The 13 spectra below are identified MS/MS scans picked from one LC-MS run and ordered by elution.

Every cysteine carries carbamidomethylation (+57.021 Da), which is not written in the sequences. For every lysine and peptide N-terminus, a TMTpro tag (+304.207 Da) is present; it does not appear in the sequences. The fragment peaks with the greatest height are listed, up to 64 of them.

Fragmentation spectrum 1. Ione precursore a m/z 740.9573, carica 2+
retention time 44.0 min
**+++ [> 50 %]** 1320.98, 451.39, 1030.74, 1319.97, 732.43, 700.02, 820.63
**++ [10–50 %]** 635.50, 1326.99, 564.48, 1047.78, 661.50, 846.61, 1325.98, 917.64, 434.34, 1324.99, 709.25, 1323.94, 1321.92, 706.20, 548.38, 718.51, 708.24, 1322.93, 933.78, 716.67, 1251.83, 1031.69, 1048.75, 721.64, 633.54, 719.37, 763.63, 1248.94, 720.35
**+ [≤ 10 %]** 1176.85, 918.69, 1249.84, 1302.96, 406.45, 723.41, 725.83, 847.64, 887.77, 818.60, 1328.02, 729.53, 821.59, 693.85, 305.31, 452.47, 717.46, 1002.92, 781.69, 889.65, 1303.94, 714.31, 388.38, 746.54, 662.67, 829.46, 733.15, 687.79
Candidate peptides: {"ENLGQALK": "99%"}
Theoretical neutral mass: 1479.8906 Da
Fragment assignments: 406.45 a1, 434.34 b1, 451.39 y1, 452.47 y1 iso1, 548.38 b2, 564.48 y2, 633.54 a3, 635.50 y3, 661.50 b3, 662.67 b3 iso1, 718.51 b4, 719.37 b4 iso1, 732.43 p-H2O^2, 746.54 y4-NH3, 763.63 y4, 818.60 a5, 820.63 y5, 821.59 y5 iso1, 829.46 b5-NH3, 846.61 b5, 847.64 b5 iso1, 889.65 a6, 917.64 b6, 918.69 b6 iso1, 933.78 y6, 1030.74 b7, 1031.69 b7 iso1, 1047.78 y7, 1048.75 y7 iso1

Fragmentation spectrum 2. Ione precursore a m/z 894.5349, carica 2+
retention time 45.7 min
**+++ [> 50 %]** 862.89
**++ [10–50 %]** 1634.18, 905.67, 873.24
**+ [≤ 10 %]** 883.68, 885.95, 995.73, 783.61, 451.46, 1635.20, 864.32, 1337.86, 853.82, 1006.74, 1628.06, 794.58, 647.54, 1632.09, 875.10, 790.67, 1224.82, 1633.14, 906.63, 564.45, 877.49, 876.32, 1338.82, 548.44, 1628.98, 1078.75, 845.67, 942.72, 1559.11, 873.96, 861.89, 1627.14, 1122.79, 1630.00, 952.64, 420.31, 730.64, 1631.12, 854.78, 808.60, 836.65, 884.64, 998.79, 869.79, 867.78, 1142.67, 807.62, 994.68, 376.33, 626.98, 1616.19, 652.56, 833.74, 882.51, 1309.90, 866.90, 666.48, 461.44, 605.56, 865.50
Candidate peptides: {"RLSEDYGVLK": "90%"}
Theoretical neutral mass: 1787.0438 Da
Fragment assignments: 451.46 y1, 461.44 b1, 790.67 b4, 883.68 y5, 884.64 y5 iso1, 885.95 p-H2O^2, 905.67 b5, 906.63 b5 iso1, 998.79 y6, 1224.82 b8, 1337.86 b9, 1338.82 b9 iso1

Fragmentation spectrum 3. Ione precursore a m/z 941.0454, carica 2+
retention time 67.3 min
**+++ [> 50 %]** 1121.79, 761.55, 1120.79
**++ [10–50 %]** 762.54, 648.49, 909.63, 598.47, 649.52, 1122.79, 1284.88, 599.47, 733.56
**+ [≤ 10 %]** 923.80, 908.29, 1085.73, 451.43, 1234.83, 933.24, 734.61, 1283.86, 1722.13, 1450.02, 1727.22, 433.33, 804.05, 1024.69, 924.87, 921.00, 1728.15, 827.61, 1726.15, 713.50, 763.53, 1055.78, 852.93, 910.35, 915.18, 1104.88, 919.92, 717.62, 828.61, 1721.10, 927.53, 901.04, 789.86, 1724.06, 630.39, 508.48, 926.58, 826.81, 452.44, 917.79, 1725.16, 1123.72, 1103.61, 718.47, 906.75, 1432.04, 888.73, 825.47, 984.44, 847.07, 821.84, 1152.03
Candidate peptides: {"QSQIPPVNDFK": "99%"}
Theoretical neutral mass: 1880.0653 Da
Fragment assignments: 433.33 b1, 451.43 y1, 452.44 y1 iso1, 598.47 y2, 630.39 b3-H2O, 648.49 b3, 713.50 y3, 733.56 a4, 761.55 b4, 827.61 y4, 909.63 y5-NH3, 926.58 y5, 1103.61 y7-NH3, 1120.79 y7, 1283.86 b9

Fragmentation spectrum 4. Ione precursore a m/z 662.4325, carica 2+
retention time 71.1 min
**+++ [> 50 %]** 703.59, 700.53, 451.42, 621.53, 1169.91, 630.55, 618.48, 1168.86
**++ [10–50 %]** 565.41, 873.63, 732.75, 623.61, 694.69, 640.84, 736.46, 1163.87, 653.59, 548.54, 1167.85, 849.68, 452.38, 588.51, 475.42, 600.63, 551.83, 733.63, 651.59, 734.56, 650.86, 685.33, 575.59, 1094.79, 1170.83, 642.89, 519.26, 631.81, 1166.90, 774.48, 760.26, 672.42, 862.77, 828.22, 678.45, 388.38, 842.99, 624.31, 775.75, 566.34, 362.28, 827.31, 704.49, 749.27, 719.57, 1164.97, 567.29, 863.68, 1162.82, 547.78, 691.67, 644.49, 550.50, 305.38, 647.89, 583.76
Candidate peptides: {"GILDAVK": "99%"}
Theoretical neutral mass: 1322.8419 Da
Fragment assignments: 362.28 b1, 451.42 y1, 452.38 y1 iso1, 475.42 b2, 550.50 y2, 588.51 b3, 621.53 y3, 653.59 p-H2O^2, 703.59 b4, 704.49 b4 iso1, 736.46 y4, 774.48 b5, 849.68 y5, 873.63 b6

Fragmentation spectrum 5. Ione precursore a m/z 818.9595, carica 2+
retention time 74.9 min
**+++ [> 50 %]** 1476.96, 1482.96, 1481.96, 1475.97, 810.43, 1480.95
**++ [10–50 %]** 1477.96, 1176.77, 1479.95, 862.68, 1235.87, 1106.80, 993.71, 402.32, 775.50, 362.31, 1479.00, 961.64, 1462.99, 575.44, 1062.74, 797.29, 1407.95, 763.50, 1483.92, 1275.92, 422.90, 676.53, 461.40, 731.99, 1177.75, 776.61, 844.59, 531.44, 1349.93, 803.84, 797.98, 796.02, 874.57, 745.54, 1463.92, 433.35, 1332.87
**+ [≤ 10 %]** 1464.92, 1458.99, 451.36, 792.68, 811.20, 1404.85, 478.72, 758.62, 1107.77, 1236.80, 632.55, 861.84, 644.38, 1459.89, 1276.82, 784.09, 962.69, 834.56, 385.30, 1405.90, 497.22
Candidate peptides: {"GVNTSVMLENLR": "99%"}
Theoretical neutral mass: 1635.8939 Da
Fragment assignments: 362.31 b1, 385.30 y3-NH3, 402.32 y3, 433.35 a2, 461.40 b2, 531.44 y4, 575.44 b3, 644.38 y5, 676.53 b4, 745.54 b5-H2O, 758.62 y6-NH3, 763.50 b5, 775.50 y6, 776.61 y6 iso1, 810.43 p-H2O^2, 834.56 a6, 844.59 b6-H2O, 862.68 b6, 874.57 y7, 961.64 y8, 962.69 y8 iso1, 993.71 b7, 1062.74 y9, 1106.80 b8, 1107.77 b8 iso1, 1176.77 y10, 1177.75 y10 iso1, 1235.87 b9, 1236.80 b9 iso1, 1275.92 y11, 1276.82 y11 iso1, 1332.87 b10-NH3, 1349.93 b10, 1462.99 b11, 1463.92 b11 iso1

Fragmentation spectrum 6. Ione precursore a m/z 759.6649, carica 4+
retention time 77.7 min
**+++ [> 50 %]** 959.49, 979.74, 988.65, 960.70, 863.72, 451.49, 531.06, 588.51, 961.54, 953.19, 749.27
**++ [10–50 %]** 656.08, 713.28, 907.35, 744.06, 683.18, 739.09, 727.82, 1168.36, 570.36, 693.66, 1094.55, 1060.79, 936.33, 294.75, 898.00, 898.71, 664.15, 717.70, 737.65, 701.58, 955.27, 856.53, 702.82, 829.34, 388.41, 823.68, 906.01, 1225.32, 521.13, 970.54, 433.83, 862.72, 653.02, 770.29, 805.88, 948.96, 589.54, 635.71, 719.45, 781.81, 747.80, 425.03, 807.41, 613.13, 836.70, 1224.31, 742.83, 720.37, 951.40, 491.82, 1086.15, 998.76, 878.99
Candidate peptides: {"KESSVGGEDLDSYPDFLHK": "99%"}
Theoretical neutral mass: 3034.6069 Da
Fragment assignments: 425.03 y4^2 or b2-H2O^2, 433.83 b2^2, 451.49 y1, 521.13 b4^2, 531.06 y6^2, 570.36 b5^2 or y2-H2O, 588.51 y2, 589.54 y2 iso1, 656.08 y8^2, 701.58 y3, 713.28 y9^2, 737.65 b1, 770.29 y10^2, 862.72 b18^3, 863.72 b11^2, 907.35 b12^2, 948.96 y14^2, 979.74 b13-H2O^2, 988.65 b13^2, 998.76 y15^2, 1060.79 y6, 1094.55 b15^2, 1168.36 b16^2

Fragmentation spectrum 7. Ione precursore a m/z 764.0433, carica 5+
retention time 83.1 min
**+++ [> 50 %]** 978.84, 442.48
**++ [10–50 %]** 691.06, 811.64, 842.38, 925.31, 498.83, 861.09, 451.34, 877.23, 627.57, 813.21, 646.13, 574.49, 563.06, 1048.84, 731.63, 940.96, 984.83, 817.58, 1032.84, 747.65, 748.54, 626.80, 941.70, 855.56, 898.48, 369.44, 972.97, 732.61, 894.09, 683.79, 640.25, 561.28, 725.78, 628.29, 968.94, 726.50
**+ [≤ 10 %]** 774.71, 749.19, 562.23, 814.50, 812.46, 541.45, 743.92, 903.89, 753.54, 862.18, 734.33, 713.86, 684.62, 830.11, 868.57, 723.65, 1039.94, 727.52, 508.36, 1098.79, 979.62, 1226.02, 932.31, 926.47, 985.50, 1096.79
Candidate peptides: {"KPASEMQLQVQSQQEELEQLKK": "99%"}
Theoretical neutral mass: 3815.1609 Da
Fragment assignments: 369.44 b1^2, 442.48 y2^2, 451.34 y1, 498.83 y3^2, 561.28 b5^2, 563.06 y4^2, 626.80 b6^2, 691.06 b7^2, 747.65 b8^2, 811.64 b9^2, 813.21 y8^2 or y15^3, 817.58 b2-NH3, 861.09 b10^2, 877.23 y9^2, 925.31 b11^2, 968.94 b12^2, 984.83 y11^2, 1032.84 b13^2, 1048.84 y12^2, 1096.79 b14^2, 1226.02 b16^2

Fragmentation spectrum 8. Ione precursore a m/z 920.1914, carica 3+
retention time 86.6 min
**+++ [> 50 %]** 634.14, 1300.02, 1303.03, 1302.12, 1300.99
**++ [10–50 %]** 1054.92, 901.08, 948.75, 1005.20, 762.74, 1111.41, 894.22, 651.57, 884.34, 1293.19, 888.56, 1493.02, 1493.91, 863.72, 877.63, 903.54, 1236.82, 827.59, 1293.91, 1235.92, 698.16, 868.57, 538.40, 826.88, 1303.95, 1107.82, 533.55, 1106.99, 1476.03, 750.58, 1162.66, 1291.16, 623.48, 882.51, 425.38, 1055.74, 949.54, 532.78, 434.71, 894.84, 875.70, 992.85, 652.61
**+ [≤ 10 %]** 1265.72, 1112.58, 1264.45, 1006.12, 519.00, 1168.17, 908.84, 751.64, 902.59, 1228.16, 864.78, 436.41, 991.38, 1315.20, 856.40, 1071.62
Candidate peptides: {"MKPVSDQEENELVILHLR": "99%"}
Theoretical neutral mass: 2757.5344 Da
Fragment assignments: 425.38 y3, 436.41 b1, 538.40 y4, 634.14 b6^2, 651.57 y5, 652.61 y5 iso1, 698.16 b7^2, 750.58 y6, 762.74 b8^2, 856.40 b17-H2O^3, 863.72 y7, 864.78 y7 iso1, 868.57 b2, 884.34 b10^2, 948.75 b11^2, 992.85 y8, 1005.20 b12^2, 1054.92 b13^2, 1106.99 y9, 1111.41 b14^2, 1235.92 y10, 1293.19 b17^2, 1493.02 y12, 1493.91 y12 iso1

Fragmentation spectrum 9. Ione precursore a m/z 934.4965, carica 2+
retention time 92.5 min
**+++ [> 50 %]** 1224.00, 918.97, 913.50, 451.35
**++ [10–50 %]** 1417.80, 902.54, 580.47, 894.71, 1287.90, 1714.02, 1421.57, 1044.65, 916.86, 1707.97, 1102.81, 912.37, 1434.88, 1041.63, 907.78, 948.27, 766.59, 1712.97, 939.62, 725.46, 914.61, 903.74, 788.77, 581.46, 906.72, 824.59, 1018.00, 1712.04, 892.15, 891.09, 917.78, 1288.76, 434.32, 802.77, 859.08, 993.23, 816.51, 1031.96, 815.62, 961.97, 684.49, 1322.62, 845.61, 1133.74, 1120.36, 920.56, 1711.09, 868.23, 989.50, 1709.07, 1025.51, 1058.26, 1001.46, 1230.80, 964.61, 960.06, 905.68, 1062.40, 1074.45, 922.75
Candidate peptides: {"EFGSVDYWEK": "99%"}
Theoretical neutral mass: 1866.9649 Da
Fragment assignments: 434.32 b1, 451.35 y1, 580.47 y2, 581.46 b2, 725.46 b4, 766.59 y3, 824.59 b5, 939.62 b6, 1044.65 y5, 1102.81 b7, 1230.80 y7, 1287.90 y8, 1288.76 b8, 1417.80 b9, 1434.88 y9

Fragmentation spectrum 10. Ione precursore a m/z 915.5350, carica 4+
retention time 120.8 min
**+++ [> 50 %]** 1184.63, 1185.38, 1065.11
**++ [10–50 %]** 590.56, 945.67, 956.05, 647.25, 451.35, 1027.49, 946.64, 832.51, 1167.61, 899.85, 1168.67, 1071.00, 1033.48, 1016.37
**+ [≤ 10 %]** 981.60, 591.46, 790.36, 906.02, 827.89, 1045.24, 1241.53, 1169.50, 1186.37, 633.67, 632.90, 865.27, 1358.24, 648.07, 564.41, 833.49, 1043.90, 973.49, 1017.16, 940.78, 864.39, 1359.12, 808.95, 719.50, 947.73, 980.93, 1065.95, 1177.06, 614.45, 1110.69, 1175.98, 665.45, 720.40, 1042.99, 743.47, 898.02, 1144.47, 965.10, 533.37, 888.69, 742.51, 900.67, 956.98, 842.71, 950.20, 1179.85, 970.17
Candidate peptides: {"LDGEIIPHIPANQEVLNKVEVQYK": "99%"}
Theoretical neutral mass: 3658.0916 Da
Fragment assignments: 451.35 y1, 533.37 b2, 590.56 b8^2 or b3, 614.45 y2, 647.25 b9^2, 719.50 b4, 742.51 y3, 827.89 y16^3, 832.51 b5, 833.49 b5 iso1, 945.67 b6, 946.64 b6 iso1, 1016.37 b22^3, 1179.85 b8, 1184.63 y15^2

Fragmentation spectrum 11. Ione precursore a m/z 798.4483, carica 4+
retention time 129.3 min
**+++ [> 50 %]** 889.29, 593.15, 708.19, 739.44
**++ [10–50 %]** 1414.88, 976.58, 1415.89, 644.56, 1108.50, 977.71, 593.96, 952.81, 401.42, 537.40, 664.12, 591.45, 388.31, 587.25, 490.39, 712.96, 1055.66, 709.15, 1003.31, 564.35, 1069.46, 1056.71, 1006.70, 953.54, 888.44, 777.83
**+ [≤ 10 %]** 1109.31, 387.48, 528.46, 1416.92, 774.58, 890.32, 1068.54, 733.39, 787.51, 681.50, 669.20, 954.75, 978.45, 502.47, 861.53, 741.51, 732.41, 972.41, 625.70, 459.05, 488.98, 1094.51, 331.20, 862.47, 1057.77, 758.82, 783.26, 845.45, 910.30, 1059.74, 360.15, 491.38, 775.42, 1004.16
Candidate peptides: {"DSGPLSDPITGKPYVPLLEAEEVR": "90%"}
Theoretical neutral mass: 3189.7418 Da
Fragment assignments: 528.46 y9^2, 537.40 b8^2, 564.35 b3, 644.56 b10^2, 669.20 y15^3, 708.19 y12^2, 732.41 y6, 739.44 y17^3, 774.58 b5, 775.42 b5 iso1, 777.83 y18^3, 845.45 y7, 861.53 b6, 889.29 b12^2, 952.81 y14^2, 976.58 b7, 977.71 b7 iso1, 1003.31 y15^2, 1055.66 y9, 1056.71 y9 iso1, 1068.54 b15^2, 1108.50 y17^2, 1414.88 y12, 1415.89 y12 iso1

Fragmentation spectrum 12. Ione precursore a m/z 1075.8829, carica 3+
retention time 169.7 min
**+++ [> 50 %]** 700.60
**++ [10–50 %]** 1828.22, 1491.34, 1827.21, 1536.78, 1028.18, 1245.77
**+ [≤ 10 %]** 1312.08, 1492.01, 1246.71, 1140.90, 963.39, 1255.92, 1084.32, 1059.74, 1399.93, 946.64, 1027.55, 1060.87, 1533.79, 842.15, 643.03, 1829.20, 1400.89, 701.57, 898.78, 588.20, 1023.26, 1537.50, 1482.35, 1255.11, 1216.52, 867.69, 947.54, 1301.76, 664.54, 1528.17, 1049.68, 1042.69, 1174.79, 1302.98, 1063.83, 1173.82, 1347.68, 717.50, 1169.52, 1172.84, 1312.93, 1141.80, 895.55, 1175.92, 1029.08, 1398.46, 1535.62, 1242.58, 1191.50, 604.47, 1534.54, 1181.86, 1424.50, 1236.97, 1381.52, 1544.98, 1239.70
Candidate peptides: {"SFSERFPEDGPELEEILTQLATADAR": "90%"}
Theoretical neutral mass: 3224.6162 Da
Fragment assignments: 604.47 y6, 700.60 b9^2, 717.50 y7, 842.15 b12^2, 898.78 b13^2, 946.64 y9, 947.54 y9 iso1, 1042.69 y10-NH3, 1059.74 y10, 1084.32 b16^2, 1140.90 b17^2, 1172.84 y11, 1191.50 b18^2, 1301.76 y12, 1312.08 b20^2, 1399.93 b9, 1400.89 b9 iso1, 1536.78 b11-NH3, 1827.21 y17, 1828.22 y17 iso1

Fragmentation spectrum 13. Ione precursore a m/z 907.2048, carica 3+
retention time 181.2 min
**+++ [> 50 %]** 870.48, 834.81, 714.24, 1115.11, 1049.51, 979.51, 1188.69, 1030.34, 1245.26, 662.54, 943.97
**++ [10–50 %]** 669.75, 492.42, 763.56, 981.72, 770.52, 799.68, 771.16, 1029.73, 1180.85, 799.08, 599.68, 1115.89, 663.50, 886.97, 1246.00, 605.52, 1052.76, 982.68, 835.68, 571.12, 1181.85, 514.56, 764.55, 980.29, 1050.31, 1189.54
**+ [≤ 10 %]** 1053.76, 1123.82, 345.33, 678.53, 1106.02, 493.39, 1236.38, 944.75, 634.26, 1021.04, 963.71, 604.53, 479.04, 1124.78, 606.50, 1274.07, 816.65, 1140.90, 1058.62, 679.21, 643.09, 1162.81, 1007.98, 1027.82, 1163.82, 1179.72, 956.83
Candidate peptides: {"LSVPAALALGSAALGAAFATGLFLGR": "99%"}
Theoretical neutral mass: 2718.5757 Da
Fragment assignments: 345.33 y3, 492.42 y4, 493.39 y4 iso1, 514.56 b8^2, 571.12 b9^2, 599.68 b10^2, 604.53 b3, 605.52 y5, 606.50 y5 iso1, 662.54 y6, 663.50 y6 iso1, 714.24 b13^2, 763.56 y7, 764.55 y7 iso1, 770.52 b14^2, 799.08 b15^2, 816.65 y8-H2O, 834.81 b16^2, 870.48 b17^2, 943.97 b18^2, 956.83 b7, 963.71 y9-H2O, 979.51 b19^2, 981.72 y9, 982.68 y9 iso1, 1027.82 b8, 1029.73 b20^2, 1049.51 b21-H2O^2, 1052.76 y10, 1053.76 y10 iso1, 1115.11 b22^2, 1123.82 y11, 1124.78 y11 iso1, 1140.90 b9, 1162.81 y12-H2O, 1180.85 y12, 1181.85 y12 iso1

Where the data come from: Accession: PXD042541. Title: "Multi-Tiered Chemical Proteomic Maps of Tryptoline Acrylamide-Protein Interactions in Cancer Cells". Species sampled: Homo sapiens. The study maps protein targets of stereochemically defined, alkyne-tagged tryptoline acrylamide electrophiles (stereoprobes) in human cancer cells. It combines protein-directed and cysteine-directed activity-based protein profiling of compound-treated cells. Each run appears to combine several compound treatments in one multiplexed sample. Sample details: strain: Ramos; material: cells. Cleavage enzyme: trypsin. Fragmentation was carried out by CID. Fragment tolerance: 0.5 m/z.